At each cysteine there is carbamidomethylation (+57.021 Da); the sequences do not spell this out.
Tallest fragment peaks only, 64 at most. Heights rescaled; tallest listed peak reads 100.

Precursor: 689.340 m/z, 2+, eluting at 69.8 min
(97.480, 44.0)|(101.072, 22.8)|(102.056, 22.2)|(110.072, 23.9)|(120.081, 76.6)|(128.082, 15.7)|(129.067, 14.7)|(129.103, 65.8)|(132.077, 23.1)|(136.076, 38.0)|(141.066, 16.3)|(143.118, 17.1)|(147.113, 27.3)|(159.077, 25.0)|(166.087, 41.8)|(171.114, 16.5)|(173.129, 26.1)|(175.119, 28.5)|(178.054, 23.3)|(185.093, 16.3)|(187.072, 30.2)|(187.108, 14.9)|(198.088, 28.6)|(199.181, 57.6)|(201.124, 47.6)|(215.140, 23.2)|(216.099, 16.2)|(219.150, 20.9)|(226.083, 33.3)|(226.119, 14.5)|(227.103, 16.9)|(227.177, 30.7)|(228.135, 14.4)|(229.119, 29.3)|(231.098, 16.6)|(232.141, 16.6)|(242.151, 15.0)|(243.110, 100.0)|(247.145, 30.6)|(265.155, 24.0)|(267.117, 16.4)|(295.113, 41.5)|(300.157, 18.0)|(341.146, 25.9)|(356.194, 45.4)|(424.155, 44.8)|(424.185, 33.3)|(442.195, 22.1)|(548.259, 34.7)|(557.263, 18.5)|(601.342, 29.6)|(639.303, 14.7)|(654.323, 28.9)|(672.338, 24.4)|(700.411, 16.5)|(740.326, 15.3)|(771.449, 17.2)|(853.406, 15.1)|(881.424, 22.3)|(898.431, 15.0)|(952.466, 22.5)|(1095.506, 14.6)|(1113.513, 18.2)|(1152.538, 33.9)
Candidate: NQLTTNPENTVF
Match probability: 99%
Also possible: none
Elemental formula: C59H92N16O22; Neutral mass: 1376.665 Da; Residues whose order the peaks leave open: N1-Q2, T4-N6, P7-E8, N9-T10
Assigned peaks:
* 101.072 = imm Q
* 102.056 = imm E
* 120.081 = imm F
* 166.087 = y1
* 226.083 = b2-NH3
* 243.110 = b2
* 247.145 = y2-H2O
* 265.155 = y2
* 341.146 = internal NPE
* 356.194 = b3
* 442.195 = internal TNPE
* 654.323 = b6-H2O
* 672.338 = b6
* 898.431 = b8
* 1095.506 = b10-H2O
* 1113.513 = b10

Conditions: Protease: trypsin. MS2 spectra: HCD, acquired on Q Exactive.